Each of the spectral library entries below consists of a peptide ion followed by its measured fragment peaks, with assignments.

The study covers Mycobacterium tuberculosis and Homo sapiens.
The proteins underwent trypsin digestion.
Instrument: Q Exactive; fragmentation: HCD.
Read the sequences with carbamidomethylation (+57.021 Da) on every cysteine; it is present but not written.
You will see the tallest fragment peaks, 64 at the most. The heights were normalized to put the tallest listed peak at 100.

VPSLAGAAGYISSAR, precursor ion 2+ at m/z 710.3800
120.081	100	?
129.102	5	?
133.043	6	?
136.075	10	imm(Y)
145.060	3	?
147.112	5	?
157.096	5	?
167.081	7	?
169.133	7	a2
171.076	7	?
173.128	6	?
175.086	4	?
175.118	19	y1
176.106	6	?
185.092	10	?
197.128	7	b2
199.180	10	?
201.122	5	?
207.113	4	?
221.128	10	?
227.174	5	?
231.114	4	?
249.122	9	?
266.149	5	b3-18
274.118	18	?
280.164	8	PSL-18 internal
284.160	8	b3
288.202	5	?
292.128	5	?
298.176	9	PSL internal
318.145	6	?
347.171	4	?
369.211	7	PSLA internal
371.174	18	?
375.165	5	?
375.234	13	?
393.175	5	?
420.218	4	y4
505.274	3	?
506.274	12	?
653.342	9	?
661.346	4	?
676.373	9	?
753.388	10	y7
767.383	11	?
824.425	13	y8
836.396	10	?
854.418	25	?
895.460	7	y9
935.441	7	?
941.448	41	?
952.483	29	y10
992.451	4	?
1010.474	5	?
1011.454	3	?
1023.518	23	y11
1028.481	60	?
1048.532	5	?
1066.495	6	?
1093.510	4	?
1129.528	31	?
1136.600	6	y12
1195.536	8	?
1223.635	12	y13
Confidence in the match: almost certain